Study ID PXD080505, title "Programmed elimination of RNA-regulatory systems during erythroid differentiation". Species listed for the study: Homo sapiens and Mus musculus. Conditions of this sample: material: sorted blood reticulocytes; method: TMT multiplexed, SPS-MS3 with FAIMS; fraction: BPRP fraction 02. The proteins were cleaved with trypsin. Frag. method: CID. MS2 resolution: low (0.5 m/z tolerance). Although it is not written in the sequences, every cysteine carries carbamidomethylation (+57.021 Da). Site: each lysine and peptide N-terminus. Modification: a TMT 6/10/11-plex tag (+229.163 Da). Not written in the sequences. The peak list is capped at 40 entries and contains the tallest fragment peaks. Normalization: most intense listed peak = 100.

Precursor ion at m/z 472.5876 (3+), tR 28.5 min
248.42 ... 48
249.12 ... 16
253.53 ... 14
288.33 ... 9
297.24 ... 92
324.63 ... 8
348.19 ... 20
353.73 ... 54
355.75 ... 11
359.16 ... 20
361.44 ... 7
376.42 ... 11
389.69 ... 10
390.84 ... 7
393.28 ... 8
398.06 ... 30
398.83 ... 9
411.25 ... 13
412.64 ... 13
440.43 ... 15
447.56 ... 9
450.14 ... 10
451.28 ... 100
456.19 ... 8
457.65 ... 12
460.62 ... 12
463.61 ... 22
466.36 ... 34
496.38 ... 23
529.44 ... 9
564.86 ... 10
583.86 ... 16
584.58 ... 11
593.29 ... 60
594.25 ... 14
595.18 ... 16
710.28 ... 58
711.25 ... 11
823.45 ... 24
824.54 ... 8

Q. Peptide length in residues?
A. The peptide has 10 residues.

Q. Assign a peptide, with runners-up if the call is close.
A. YSDDIPHALR - very strong

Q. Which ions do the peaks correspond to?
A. 359.16 [y3], 496.38 [y4], 593.29 [y5], 297.24 [y5^2], 353.73 [y6^2], 411.25 [y7^2], 393.28 [b1], 595.18 [b3], 710.28 [b4], 823.45 [b5], 412.64 [b5^2], 460.62 [b6^2], 529.44 [b7^2], 564.86 [b8^2], 594.25 [y5 13C], 711.25 [b4 13C], 824.54 [b5 13C]

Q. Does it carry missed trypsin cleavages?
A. No, none.

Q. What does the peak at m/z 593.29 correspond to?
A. You are looking at y5 at m/z 593.29, which corresponds to the last 5 residues (PHALR), charge 1+.

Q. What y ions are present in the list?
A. y3, y4, y5, y6 and y7.

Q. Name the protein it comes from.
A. Eukaryotic translation initiation factor 3 subunit E (EIF3E, P60228, Homo sapiens), residues 62 to 71.